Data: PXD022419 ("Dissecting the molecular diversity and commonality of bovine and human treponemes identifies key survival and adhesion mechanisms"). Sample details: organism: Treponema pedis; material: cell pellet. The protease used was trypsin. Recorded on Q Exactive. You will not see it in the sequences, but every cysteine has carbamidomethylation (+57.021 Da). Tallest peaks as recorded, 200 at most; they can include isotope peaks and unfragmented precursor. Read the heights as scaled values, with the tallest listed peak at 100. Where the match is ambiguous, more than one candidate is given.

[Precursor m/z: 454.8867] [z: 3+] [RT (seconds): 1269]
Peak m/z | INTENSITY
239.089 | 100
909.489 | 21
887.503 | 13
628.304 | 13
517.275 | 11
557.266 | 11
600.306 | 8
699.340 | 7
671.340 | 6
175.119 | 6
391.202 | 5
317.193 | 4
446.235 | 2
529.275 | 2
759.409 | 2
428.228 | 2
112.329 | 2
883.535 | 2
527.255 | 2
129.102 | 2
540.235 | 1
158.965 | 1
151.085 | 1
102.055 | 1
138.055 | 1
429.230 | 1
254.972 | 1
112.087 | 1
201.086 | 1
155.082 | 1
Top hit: RAEAEAAM[Oxidation]AEAAR
Probability: 99%
Alternative assignments: none
PTMs: oxidation on M8 | Calculated mass: 1361.6358 Da | Bonds covered: 8 of 12 | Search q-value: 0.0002 | From protein: Treponemal membrane protein (TPE_0311, S5ZJS7) | Protein positions: 274-286 | Precursor neutral mass: 1361.638 Da
Assignments:
m/z 175.119: y1
m/z 317.193: y3
m/z 446.235: y4
m/z 517.275: y5
m/z 428.228: b4
m/z 557.266: b5
m/z 628.304: b6
m/z 699.340: b7
m/z 540.235: b5-NH3
m/z 529.275: a5
m/z 600.306: a6
m/z 102.055: imm(E)
m/z 112.087: imm(R-NH3)
m/z 429.230: b4 iso1